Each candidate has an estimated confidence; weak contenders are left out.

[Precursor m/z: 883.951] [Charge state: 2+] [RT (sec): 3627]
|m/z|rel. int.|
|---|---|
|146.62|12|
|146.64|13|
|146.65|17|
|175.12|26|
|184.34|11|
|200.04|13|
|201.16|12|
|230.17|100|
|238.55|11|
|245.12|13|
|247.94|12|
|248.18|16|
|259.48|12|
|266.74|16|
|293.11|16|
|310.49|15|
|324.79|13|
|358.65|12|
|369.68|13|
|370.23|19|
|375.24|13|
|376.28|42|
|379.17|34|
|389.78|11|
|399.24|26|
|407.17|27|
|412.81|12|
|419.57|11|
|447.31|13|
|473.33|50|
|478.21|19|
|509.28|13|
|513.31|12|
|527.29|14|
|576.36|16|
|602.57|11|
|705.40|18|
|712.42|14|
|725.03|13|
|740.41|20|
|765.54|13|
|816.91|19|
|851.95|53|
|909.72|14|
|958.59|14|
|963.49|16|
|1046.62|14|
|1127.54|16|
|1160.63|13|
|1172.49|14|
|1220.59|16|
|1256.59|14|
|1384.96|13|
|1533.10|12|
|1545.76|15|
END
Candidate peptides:
- [TMT6plex]-GM[Oxidation]LQEEEEEAK[TMT6plex] (prob. 90%)
Formula: C68[13C]8H125N15[15N]2O28S
Calculated monoisotopic mass: 1765.8810 Da
Backbone bonds with an ion: 6 of 10
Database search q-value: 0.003
From protein: Capping protein-inhibiting regulator of actin dynamics (Cracd, Q5PR69)
Residues: 462-472
Taxon: Mus musculus
Neutral mass: 1765.887 Da
Ions assigned: 230.17 cleaved tag; 851.95 precursor-CH4SO++; 376.28 y1; 740.41 b5-CH4SO; 370.23 b2-CH4SO; 705.40 y4; 963.49 y6; 576.36 y3; 1127.54 b8-CH4SO; 1220.59 y8; 1256.59 b9-CH4SO; 447.31 y2

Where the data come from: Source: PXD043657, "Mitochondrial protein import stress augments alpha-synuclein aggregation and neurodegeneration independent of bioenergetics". Sample organism: Mus musculus. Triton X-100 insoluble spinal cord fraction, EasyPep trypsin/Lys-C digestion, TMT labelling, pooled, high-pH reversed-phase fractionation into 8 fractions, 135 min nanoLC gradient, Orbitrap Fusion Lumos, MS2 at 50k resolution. The sample: material: spinal cord, Triton X-100 insoluble fraction; extract: 0.5% Triton X-100 insoluble fraction. Digestion enzyme: trypsin. What were the spectra measured on? Orbitrap Fusion Lumos.